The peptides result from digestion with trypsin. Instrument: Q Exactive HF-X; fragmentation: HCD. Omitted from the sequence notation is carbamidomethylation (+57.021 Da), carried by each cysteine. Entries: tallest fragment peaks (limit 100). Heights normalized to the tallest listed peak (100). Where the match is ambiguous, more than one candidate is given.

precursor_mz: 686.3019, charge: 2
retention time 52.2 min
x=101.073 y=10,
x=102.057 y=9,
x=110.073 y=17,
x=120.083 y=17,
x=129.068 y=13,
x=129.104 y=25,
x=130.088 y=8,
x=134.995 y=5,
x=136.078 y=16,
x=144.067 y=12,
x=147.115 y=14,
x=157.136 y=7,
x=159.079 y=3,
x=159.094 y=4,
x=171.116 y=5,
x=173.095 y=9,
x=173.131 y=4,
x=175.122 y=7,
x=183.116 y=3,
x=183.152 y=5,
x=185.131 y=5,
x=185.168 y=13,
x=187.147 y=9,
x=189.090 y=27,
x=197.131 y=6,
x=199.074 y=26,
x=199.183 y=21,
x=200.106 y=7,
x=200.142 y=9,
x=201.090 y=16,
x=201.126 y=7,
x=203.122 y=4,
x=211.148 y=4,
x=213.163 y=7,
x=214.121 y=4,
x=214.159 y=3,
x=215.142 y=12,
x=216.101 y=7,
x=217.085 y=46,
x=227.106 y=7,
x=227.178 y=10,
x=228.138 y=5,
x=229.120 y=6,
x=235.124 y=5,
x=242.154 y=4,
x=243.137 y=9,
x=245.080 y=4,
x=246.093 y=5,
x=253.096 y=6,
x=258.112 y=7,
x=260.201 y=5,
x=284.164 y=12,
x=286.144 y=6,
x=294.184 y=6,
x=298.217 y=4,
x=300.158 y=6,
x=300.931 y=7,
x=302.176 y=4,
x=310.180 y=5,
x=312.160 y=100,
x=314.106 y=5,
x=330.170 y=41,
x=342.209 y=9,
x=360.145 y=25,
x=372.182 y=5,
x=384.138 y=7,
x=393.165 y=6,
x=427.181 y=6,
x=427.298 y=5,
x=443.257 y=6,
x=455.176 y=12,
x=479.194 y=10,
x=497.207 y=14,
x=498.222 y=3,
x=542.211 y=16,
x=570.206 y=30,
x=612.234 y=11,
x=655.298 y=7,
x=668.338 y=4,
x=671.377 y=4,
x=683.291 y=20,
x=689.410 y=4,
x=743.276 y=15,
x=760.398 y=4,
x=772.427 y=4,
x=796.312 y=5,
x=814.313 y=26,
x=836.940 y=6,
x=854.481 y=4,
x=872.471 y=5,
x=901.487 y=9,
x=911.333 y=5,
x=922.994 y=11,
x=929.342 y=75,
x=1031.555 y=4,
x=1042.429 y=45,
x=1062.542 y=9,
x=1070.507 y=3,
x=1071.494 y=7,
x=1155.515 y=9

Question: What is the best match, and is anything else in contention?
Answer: DTLLDAMDHPED - 0.99

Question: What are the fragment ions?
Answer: 102.057 -> immonium E; 110.073 -> immonium H; 187.147 -> TL-28 internal; 189.090 -> a2; 197.131 -> TL-18 internal; 199.074 -> b2-18; 199.183 -> LL-28 internal; 201.126 -> LD-28 internal; 215.142 -> TL internal; 217.085 -> b2; 227.106 -> PE internal; 227.178 -> LL internal; 229.120 -> LD internal; 235.124 -> HP internal; 245.080 -> y2-18; 253.096 -> DH internal; 300.158 -> LDA internal; 302.176 -> a3; 312.160 -> b3-18; 330.170 -> b3; 342.209 -> LLD internal; 360.145 -> y3; 384.138 -> MDH internal; 443.257 -> b4; 455.176 -> AMDH internal; 479.194 -> y4-18; 497.207 -> y4; 612.234 -> y5; 743.276 -> y6; 814.313 -> y7; 911.333 -> y8-18; 929.342 -> y8; 1042.429 -> y9; 1155.515 -> y10

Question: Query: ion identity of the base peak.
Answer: At m/z 312.160 the ion is b3-18, which denotes the first 3 residues (DTL), charge 1+ after loss of water.

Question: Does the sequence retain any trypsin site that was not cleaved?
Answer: Zero missed sites.

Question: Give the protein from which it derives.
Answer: Formate acetyltransferase (pflB, A0A2X0QM41, Brochothrix thermosphacta), residues 709 to 720; number of other genes with the same peptide: 1.

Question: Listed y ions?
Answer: y3, y4, y5, y6, y7, y8, y9 and y10.